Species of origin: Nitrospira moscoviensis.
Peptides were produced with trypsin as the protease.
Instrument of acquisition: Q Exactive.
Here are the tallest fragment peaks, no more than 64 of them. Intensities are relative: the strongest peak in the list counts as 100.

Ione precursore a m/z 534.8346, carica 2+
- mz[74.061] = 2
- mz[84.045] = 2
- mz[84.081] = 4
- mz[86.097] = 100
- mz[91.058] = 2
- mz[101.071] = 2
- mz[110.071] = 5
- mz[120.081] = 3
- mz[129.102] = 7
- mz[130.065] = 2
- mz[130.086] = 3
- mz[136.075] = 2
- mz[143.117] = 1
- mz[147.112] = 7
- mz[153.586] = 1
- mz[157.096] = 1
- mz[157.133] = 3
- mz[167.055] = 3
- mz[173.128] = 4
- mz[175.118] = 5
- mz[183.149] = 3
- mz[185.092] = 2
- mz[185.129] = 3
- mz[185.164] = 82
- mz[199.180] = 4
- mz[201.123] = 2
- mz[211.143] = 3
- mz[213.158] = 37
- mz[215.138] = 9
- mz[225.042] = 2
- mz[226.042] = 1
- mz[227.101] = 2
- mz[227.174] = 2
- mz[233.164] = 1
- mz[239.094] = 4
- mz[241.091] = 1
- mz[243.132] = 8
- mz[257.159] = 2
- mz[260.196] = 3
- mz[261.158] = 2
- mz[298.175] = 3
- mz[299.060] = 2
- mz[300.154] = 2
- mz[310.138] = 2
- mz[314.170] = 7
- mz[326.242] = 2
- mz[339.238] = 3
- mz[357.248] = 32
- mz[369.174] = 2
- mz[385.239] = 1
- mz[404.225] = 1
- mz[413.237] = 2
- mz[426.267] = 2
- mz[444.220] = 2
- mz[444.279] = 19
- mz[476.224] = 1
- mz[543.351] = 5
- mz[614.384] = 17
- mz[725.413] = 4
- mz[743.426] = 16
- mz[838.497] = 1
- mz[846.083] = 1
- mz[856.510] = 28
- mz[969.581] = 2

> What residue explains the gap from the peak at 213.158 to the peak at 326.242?
Observed difference: 113.084. Matching residue: leucine or isoleucine (L/I). Residue mass: 113.084.

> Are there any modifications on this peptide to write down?
No, nothing to report.

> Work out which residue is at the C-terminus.
Lysine [K].

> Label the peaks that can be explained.
y1 = 147.11; y2 = 260.20; y3 = 357.25; y4 = 444.28; y5 = 543.35; y6 = 614.38; y7 = 743.43; y8 = 856.51; b2 = 213.16; b3 = 326.24; y1-H2O = 129.10; y1-NH3 = 130.09; y3-H2O = 339.24; y4-H2O = 426.27; y7-H2O = 725.41; y8-H2O = 838.50; a2 = 185.16; int SP-CO = 157.10; int PL-CO = 183.15; int SP = 185.09; int IL-CO = 199.18; int PL = 211.14; int LE-CO = 215.14; int IL = 227.17; int LE = 243.13; int SPL = 298.18; int EAV = 300.15; int LEA = 314.17; int LEAV = 413.24; immonium E-H2O = 84.05; immonium K-NH3 = 84.08; immonium L/I = 86.10

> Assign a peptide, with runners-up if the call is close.
- VILEAVSPLK (99%)

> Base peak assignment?
The identity of the m/z 86.097 peak is immonium L/I: the immonium ion of leucine or isoleucine.

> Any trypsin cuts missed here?
Zero.